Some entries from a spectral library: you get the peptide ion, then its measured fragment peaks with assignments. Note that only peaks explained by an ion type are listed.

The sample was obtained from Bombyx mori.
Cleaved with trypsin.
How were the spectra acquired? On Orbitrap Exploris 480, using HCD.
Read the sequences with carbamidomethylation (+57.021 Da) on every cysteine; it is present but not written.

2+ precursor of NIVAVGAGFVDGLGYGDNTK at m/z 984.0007
200.140|999 a2+
228.135|880 b2+
270.182|642 int(VAV)
327.204|718 b3+
398.242|598 b4+
534.254|240 y5+
697.320|161 y6+
754.340|484 y7+
924.444|541 y9+
1039.470|332 y10+
1138.543|281 y11+
1342.633|398 y13+
1470.693|708 y15+
1569.753|214 y16+
1640.809|215 y17+
ID confidence: high, 99%

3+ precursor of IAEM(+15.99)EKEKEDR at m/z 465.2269
157.134|359 a2+
173.092|86 int(AE-CO)
175.119|511 y1+
185.129|187 b2+
201.088|142 int(AE)
277.087|79 int(EM(+15.99))
290.146|276 y2+
419.190|87 y3+
467.239|70 y7++
540.754|151 y8++
547.284|232 y4+
573.278|256 y9-CH4SO++
596.272|185 y9-H2O++
605.274|301 y9++
608.795|999 y10-CH4SO++
640.796|921 y10++
676.328|266 y5+
804.423|135 y6+
933.466|123 y7+
ID confidence: high, 99%

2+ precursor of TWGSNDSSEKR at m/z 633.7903
159.092|72 Imm-W
175.119|213 y1+
244.110|21 int(WG)
260.140|558 a2+
270.124|19 b2-H2O+
288.135|218 b2+
303.215|84 y2+
345.156|31 b3+
418.203|19 y7++
461.719|25 y8++
481.224|18 y9-H2O++
490.227|92 y9++
519.289|28 y4+
574.756|59 y10-NH3++
583.267|91 y10++
606.322|142 y5+
624.781|19 precursor-H2O++
721.350|62 y6+
818.369|19 y7-NH3+
835.393|93 y7+
922.425|139 y8+
961.435|62 y9-H2O+
962.424|96 y9-NH3+
979.447|999 y9+
ID confidence: high, 99%

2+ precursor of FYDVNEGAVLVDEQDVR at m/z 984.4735
175.119|298 y1+
244.094|307 int(NE)
274.188|586 y2+
283.145|484 a2+
311.138|229 b2+
357.177|183 int(EGAV)
426.167|857 b3+
646.317|366 y5+
761.344|413 y6+
860.415|446 y7+
973.497|856 y8+
975.465|144 precursor-H2O++
1072.567|544 y9+
1143.604|258 y10+
1200.625|999 y11+
1329.668|336 y12+
1443.713|741 y13+
1657.804|158 y15+
ID confidence: high, 99%